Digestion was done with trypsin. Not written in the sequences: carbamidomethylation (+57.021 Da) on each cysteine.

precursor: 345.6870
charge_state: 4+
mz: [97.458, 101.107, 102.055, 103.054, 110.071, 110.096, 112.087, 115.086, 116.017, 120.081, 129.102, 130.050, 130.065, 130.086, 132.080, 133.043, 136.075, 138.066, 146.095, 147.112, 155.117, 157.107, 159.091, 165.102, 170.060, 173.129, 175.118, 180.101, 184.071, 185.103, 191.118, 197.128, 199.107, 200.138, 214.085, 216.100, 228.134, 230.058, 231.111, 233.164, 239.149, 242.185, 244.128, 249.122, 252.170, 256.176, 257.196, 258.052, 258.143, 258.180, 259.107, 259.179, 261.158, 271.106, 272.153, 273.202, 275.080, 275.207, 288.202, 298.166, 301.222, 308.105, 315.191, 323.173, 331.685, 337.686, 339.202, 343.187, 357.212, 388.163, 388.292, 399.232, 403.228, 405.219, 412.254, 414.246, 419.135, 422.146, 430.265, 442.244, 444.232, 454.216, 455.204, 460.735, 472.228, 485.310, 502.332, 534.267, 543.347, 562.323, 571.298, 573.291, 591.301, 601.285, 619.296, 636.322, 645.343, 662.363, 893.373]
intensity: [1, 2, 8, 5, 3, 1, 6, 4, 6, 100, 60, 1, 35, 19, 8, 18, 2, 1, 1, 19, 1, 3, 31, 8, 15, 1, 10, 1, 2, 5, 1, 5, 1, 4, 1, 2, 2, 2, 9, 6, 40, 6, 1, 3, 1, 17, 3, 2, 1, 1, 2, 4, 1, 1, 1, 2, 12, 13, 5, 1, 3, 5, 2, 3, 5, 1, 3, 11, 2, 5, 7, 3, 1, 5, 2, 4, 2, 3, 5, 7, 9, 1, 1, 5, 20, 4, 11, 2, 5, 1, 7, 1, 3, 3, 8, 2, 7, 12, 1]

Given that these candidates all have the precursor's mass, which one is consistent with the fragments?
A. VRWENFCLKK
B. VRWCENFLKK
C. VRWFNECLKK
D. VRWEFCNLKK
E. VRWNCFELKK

Candidate D: VRWEFCNLKK. Matched ions (b and y): 6 for A, 4 for B, 4 for C, 9 for D and 4 for E.

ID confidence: 0.99
Peak annotations: 147.112 = y1; 275.207 = y2; 388.292 = y3; 502.332 = y4; 662.363 = y5; 331.685 = y5(2+); 405.219 = y6(2+); 256.176 = b2; 571.298 = b4; 129.102 = y1-18; 130.086 = y1-17; 257.196 = y2-18; 258.180 = y2-17; 485.310 = y4-17; 645.343 = y5-17; 323.173 = y5-17(2+); 460.735 = y7-18(2+); 239.149 = b2-17; 120.081 = b2-17(2+); 200.138 = internal-NL-28; 228.134 = internal-NL; 242.185 = internal-LK; 275.080 = internal-CN; 308.105 = internal-FC; 315.191 = internal-RW-28; 343.187 = internal-RW; 388.163 = internal-CNL; 422.146 = internal-FCN; 454.216 = internal-RWE-18; 472.228 = internal-RWE; 619.296 = internal-RWEF; 101.107 = K immonium; 102.055 = E immonium; 112.087 = R-17 immonium; 133.043 = C(cam) immonium; 159.091 = W immonium